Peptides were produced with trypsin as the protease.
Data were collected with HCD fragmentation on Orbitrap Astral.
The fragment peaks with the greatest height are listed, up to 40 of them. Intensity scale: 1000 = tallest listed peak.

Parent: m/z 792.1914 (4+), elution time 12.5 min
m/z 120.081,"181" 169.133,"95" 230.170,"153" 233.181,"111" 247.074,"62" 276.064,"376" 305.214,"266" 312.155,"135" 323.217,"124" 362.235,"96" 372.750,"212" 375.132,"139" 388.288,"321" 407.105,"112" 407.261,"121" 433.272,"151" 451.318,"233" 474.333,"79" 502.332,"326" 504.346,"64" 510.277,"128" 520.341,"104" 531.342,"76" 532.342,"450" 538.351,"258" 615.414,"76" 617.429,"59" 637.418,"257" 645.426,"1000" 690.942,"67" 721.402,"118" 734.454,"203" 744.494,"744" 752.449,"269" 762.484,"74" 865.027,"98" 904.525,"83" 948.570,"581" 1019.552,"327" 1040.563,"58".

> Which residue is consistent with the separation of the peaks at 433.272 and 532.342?
The observed gap, 99.070, agrees with the residue mass of valine (V), 99.068.

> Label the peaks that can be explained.
* 451.318 = y1
* 538.351 = y2
* 637.418 = y3
* 752.449 = y4
* 948.570 = y6
* 690.942 = y7^2
* 734.454 = y8^2
* 362.235 = b1
* 433.272 = b2
* 532.342 = b3
* 645.426 = b4
* 744.494 = b5
* 904.525 = b6
* 1019.552 = b7
* 520.341 = y2-H2O
* 504.346 = a3
* 617.429 = a4
* 247.074 = internal DM
* 276.064 = internal C[Carbamidomethyl]D
* 312.155 = internal PVD
* 375.132 = internal VC[Carbamidomethyl]D
* 407.105 = internal C[Carbamidomethyl]DM
* 120.081 = immonium F
* 305.214 = cleaved tag

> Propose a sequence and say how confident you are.
1. [TMTpro]-GAVLVC[Carbamidomethyl]DMSSNFLSK[TMTpro]PVDVSK[TMTpro] 0.99

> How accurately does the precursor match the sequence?
Calc. m/z 792.1922, error -1.0 ppm.

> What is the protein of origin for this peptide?
Phosphoserine aminotransferase (PSAT1, Q9Y617), residues 170 to 190.